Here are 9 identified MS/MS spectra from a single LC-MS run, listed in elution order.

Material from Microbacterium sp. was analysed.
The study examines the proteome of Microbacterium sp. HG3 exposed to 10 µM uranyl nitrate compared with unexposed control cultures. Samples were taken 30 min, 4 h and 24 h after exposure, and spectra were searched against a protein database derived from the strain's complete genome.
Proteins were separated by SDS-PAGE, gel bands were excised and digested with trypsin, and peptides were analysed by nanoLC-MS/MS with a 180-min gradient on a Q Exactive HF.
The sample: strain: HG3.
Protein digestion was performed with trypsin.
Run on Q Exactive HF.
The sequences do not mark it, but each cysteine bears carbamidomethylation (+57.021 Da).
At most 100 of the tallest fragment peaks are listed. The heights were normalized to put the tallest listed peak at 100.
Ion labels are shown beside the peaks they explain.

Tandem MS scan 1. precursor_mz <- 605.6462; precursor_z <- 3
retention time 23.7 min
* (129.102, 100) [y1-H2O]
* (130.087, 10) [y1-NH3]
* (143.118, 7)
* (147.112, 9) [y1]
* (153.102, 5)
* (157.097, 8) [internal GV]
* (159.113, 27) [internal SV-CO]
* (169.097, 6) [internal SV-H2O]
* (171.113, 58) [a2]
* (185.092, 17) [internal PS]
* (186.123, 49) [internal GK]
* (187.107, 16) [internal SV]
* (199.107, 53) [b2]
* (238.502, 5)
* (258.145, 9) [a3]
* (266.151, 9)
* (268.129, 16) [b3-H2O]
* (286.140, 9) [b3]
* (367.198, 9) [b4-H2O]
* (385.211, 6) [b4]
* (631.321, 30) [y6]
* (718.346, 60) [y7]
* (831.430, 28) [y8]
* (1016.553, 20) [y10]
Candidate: TPSVEEGVGKLSGGNQQK
Match confidence: 90%
Close rivals: nothing close
Intensity explained: 95% | Cleavages seen: 8 of 17 | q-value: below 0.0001

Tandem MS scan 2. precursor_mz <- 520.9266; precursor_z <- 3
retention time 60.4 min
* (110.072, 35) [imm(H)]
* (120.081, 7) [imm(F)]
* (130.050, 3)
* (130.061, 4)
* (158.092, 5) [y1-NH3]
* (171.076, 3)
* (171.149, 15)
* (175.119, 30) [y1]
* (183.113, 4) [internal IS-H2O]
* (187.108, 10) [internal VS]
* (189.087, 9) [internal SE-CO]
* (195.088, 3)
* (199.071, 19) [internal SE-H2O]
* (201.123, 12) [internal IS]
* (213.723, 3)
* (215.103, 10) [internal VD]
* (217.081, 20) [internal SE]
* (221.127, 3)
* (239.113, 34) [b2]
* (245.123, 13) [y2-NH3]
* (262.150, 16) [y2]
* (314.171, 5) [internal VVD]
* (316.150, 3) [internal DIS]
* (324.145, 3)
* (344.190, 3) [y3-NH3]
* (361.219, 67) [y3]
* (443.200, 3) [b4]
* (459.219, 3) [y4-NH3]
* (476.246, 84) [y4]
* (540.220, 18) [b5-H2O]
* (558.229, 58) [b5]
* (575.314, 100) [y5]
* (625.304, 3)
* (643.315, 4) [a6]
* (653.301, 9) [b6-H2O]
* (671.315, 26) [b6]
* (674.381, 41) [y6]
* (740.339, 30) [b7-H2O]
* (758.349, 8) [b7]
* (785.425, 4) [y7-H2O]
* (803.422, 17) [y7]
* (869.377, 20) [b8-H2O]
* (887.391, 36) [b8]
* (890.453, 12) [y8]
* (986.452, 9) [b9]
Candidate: HTFGDISEVVDVSR
Match confidence: 99%
Close rivals: nothing close
Intensity explained: 95% | Cleavages seen: 11 of 13 | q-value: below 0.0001

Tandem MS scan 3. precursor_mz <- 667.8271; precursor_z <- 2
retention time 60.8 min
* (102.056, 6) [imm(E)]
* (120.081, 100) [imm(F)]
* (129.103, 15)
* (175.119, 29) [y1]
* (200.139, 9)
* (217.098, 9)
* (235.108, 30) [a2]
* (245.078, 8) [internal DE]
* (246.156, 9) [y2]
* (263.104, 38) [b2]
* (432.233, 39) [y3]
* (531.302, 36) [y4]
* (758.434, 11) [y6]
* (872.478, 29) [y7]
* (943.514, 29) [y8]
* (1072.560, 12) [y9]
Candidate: FDEANNIVWAR
Match confidence: 99%
Close rivals: nothing close
Intensity explained: 92% | Cleavages seen: 8 of 10 | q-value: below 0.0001

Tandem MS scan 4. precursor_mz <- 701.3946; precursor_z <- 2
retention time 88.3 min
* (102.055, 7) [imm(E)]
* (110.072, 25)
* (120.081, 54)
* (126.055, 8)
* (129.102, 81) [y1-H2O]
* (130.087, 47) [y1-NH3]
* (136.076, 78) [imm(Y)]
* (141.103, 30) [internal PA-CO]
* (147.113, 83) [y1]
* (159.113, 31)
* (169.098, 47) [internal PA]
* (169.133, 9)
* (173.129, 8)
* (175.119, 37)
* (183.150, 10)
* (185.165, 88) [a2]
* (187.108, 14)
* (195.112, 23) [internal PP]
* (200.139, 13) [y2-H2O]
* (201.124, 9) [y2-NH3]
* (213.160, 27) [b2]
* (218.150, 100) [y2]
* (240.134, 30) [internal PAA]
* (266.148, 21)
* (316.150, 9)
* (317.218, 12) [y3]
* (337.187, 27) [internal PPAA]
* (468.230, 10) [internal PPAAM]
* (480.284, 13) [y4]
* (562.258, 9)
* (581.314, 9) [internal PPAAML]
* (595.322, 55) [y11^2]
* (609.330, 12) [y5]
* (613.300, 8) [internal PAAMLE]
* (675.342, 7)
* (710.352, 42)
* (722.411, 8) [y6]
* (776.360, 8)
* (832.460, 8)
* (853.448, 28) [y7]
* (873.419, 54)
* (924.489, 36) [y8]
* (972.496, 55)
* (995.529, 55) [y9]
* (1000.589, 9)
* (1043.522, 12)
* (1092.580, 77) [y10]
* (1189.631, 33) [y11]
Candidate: LVPPAAMLEYVAK
Match confidence: 99%
Close rivals: nothing close
Intensity explained: 71% | Cleavages seen: 11 of 12 | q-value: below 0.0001

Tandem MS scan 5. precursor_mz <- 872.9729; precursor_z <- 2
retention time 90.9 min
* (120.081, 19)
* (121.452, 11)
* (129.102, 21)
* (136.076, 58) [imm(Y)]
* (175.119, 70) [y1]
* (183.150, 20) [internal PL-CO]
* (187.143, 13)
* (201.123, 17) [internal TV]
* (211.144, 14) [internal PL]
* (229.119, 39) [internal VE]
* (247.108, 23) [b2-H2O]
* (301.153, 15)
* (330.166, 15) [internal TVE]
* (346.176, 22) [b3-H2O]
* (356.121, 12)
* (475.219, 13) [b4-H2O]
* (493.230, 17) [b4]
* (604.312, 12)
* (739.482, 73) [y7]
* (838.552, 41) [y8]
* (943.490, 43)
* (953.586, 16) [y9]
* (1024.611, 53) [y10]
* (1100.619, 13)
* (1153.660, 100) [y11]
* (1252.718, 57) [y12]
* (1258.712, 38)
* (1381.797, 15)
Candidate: YTVEVEADVPLIAAVR
Match confidence: 90%
Close rivals: nothing close
Intensity explained: 75% | Cleavages seen: 7 of 15 | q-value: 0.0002

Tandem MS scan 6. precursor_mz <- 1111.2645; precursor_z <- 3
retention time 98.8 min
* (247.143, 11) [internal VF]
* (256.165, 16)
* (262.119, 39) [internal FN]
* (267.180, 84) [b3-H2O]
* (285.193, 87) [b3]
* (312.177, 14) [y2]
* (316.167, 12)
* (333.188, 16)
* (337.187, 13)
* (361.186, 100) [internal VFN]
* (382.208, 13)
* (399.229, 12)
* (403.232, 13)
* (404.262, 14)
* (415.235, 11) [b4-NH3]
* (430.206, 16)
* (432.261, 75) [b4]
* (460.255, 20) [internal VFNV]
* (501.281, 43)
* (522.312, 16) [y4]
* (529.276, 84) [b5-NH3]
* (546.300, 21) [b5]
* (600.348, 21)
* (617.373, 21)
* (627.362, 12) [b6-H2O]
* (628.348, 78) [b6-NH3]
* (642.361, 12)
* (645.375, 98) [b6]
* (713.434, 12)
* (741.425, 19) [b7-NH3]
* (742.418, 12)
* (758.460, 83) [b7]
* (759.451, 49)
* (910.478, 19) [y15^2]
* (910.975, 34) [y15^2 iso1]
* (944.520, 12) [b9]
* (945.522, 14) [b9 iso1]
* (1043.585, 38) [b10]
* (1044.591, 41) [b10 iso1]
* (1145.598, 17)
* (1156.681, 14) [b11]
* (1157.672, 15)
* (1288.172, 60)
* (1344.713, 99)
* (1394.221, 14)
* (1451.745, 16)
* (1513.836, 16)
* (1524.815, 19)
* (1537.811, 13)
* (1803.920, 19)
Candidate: GKVFNVIGEVLNLEPGETIEVTERWPIHR
Match confidence: 90%
Close rivals: nothing close
Intensity explained: 64% | Cleavages seen: 11 of 28 | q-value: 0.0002

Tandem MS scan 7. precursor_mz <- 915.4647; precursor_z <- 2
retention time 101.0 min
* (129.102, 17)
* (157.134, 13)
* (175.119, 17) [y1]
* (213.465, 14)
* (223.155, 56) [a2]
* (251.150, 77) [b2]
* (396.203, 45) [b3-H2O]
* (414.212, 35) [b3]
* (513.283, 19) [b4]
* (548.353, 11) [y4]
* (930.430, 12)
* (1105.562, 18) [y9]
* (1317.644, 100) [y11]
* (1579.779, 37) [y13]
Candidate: HLYVPDMPDVDLFLR
Match confidence: 90%
Close rivals: nothing close
Intensity explained: 88% | Cleavages seen: 6 of 14 | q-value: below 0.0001

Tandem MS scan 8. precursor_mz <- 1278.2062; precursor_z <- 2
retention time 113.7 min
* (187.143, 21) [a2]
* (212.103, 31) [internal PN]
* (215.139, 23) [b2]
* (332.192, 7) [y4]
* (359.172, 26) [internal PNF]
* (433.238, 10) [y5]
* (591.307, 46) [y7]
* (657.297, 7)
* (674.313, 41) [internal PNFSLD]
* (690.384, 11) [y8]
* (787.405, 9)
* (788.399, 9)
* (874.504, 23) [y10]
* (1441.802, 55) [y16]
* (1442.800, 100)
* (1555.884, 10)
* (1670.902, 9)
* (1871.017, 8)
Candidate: TILPNFSLDIPAGQTIALVGTTGAGK
Match confidence: 90%
Close rivals: nothing close
Intensity explained: 66% | Cleavages seen: 7 of 25 | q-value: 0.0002

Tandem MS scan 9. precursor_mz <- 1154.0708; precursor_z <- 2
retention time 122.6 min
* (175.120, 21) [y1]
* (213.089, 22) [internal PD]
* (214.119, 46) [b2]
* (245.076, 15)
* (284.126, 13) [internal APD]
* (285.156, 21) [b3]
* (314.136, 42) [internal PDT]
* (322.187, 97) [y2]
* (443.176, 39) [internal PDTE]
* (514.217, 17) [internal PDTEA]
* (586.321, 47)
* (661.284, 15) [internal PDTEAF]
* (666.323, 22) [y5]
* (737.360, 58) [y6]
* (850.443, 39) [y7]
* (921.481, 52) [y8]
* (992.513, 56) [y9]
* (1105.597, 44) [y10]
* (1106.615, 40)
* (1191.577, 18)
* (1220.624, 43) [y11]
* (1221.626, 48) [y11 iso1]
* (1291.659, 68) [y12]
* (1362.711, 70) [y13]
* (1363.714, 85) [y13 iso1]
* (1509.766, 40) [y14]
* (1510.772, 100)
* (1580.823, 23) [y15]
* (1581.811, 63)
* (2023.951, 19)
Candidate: VNAPDTEAFAADLAALAQTDFR
Match confidence: 99%
Close rivals: nothing close
Intensity explained: 76% | Cleavages seen: 15 of 21 | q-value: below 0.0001